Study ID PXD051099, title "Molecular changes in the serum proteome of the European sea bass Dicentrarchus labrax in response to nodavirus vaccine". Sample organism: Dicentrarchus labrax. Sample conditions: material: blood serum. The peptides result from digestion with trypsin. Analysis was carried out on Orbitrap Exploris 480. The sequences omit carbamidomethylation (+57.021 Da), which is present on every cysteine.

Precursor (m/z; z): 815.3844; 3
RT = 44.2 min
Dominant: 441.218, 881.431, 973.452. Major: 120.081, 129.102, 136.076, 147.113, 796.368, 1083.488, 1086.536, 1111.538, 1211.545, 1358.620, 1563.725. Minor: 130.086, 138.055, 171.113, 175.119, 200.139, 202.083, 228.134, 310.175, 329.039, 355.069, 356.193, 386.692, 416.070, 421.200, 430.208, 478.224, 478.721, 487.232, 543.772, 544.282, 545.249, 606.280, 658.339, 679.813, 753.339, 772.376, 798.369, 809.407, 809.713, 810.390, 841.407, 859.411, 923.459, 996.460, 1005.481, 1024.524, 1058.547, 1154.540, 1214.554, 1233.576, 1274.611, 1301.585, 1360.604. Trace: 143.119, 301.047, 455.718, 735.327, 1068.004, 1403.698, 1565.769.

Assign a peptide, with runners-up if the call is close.
  RVCELNSNIFGASDPCRGTYK 99%

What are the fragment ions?
ion	m/z
b2-NH3^2	120.08
y1-H2O	129.10
y1-NH3	130.09
imm Y	136.08
y1	147.11
int LN-CO	200.14
int NS	202.08
int LN	228.13
y2	310.18
b6^2	386.69
b7-H2O^2	421.20
b7^2	430.21
y7^2	441.22
b8-H2O^2	478.22
b8-NH3^2	478.72
b8^2	487.23
b9^2	543.77
b4	545.25
y11^2	606.28
b5	658.34
y12^2	679.81
int PCRGTY	735.33
b6	772.38
precursor-NH3^3	809.71
b7-H2O	841.41
b7	859.41
y7	881.43
b8	973.45
y8	996.46
a9	1058.55
b19^2	1068.00
y9	1083.49
b9	1086.54
y10	1154.54
y11	1211.55
y12	1358.62
b14	1563.73

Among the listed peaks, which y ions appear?
y1, y2, y7, y8, y9, y10, y11 and y12.

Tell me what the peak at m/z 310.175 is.
The ion y2 gives the peak at m/z 310.175; it corresponds to the last 2 residues (YK), charge 1+.

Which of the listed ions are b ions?
b4, b5, b6, b7, b8, b9, b14 and b19.